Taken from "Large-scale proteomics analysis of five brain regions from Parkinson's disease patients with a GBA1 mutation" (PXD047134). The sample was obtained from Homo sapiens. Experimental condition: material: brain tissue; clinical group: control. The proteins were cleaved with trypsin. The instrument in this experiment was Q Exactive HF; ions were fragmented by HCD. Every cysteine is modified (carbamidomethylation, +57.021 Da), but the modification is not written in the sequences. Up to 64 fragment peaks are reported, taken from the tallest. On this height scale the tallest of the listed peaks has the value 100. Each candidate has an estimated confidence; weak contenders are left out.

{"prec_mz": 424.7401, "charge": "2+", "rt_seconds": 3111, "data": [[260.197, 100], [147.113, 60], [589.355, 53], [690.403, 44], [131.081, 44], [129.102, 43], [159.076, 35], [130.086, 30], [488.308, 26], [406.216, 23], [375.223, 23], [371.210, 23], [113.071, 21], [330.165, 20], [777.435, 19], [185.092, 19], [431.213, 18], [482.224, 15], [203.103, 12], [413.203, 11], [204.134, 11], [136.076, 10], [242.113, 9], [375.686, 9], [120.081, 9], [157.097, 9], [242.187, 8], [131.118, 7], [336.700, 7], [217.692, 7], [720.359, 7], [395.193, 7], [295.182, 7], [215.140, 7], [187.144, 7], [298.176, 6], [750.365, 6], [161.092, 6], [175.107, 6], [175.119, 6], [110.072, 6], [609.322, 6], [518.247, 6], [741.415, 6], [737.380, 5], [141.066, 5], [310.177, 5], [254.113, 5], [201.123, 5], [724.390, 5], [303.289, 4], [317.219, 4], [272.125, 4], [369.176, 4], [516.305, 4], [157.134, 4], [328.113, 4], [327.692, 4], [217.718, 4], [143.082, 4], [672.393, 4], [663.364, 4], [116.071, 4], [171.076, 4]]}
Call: ASTTLDIK [99%]
Formula: C36H65N9O14
Calculated monoisotopic mass: 847.4651 Da
Precursor error: +0.6 ppm
Cleavages seen: 7 of 7
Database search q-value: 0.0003
Protein: Microtubule-associated protein 1B (MAP1B, P46821)
Species: Homo sapiens
Measured neutral mass: 847.466 Da
Residues whose order the peaks leave open: none
Fragment matches: 147.11 (y1) | 260.20 (y2) | 375.22 (y3) | 488.31 (y4) | 589.36 (y5) | 295.18 (y5++) | 690.40 (y6) | 777.44 (y7) | 159.08 (b2) | 129.10 (y1-H2O) | 130.09 (y1-NH3) | 242.19 (y2-H2O) | 672.39 (y6-H2O) | 336.70 (y6-H2O++) | 141.07 (b2-H2O) | 242.11 (b3-H2O) | 131.08 (a2) | 175.11 (internal TT-CO) | 185.09 (internal TT-H2O) | 187.14 (internal TL-CO) | 203.10 (internal TT) | 215.14 (internal TL) | 330.17 (internal TLD) | 431.21 (internal TTLD)